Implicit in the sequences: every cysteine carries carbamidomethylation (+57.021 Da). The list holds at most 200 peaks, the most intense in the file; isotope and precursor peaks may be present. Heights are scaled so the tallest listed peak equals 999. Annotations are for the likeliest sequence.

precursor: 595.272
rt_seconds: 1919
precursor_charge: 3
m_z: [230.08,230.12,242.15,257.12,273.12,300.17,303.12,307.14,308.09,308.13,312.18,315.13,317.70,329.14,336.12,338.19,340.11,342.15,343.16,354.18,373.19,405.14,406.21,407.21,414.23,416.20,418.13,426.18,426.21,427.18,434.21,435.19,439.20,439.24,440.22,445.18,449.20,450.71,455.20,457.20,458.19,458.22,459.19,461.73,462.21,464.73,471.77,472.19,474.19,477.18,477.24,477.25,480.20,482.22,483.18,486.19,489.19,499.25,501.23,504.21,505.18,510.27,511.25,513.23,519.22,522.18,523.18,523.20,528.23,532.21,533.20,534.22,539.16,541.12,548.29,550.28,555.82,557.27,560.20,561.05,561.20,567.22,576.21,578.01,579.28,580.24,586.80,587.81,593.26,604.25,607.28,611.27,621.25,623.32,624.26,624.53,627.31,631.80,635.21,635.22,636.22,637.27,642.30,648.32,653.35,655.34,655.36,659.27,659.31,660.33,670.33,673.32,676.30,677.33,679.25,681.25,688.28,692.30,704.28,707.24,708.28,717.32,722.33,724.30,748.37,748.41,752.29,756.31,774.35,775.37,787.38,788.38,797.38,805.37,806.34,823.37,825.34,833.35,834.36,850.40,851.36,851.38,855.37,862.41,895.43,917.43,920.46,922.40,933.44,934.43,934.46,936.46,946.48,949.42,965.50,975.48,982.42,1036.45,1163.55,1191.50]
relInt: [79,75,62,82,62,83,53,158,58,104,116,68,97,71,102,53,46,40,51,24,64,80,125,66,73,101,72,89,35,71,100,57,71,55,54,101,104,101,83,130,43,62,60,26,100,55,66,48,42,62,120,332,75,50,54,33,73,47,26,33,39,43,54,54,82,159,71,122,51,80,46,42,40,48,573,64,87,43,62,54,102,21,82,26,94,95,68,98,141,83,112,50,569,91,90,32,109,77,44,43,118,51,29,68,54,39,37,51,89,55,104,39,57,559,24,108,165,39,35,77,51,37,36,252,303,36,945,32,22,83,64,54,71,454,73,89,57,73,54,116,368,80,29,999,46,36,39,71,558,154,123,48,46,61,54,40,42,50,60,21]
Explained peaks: y2 at 307.14; y3 at 406.21; y4 at 477.25; y5 at 548.29; y6 at 677.33; y7 at 748.37; y8 at 805.37; y9 at 862.41; y10 at 933.44; y12 at 1163.55; b3 at 336.12; b5 at 522.18; b6 at 621.25; b7 at 752.29; b8 at 851.36; b9 at 922.40; b11 at 1036.45; y6-H2O at 659.31; y8-H2O at 787.38; y10-H2O²⁺ at 458.22; b8-H2O at 833.35; a6 at 593.26; a7 at 724.30; internal AGGA at 257.12; internal GGAE at 315.13; internal GAEA at 329.14; y3+i at 407.21; y8-H2O+i at 788.38; b8-H2O+i at 834.36
Peptide: YGDADVMVAGGAEAAVCK (99%)
Calculated mass: 1782.7917 Da | Explained intensity: 47% | Backbone bonds with an ion: 13 of 17 | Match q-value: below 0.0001 | Protein: 3-oxoacyl-[acyl-carrier-protein] synthase 2 (CCNA_01750, A0A0H3CA77) | Neutral mass: 1782.794 Da

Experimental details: Derived from Caulobacter vibrioides NA1000. Caulobacter vibrioides strains with mutated or truncated PcoB (outer membrane copper transporter) and PcoA were compared by proteomics of periplasmic/outer membrane fractions. The study asks how the PcoB N-terminal domain affects PcoA and PcoB abundance and stability. Recorded for this sample: strain: NA1000; medium: PYE. The proteins were cleaved with trypsin. The peptides were measured on timsTOF Pro.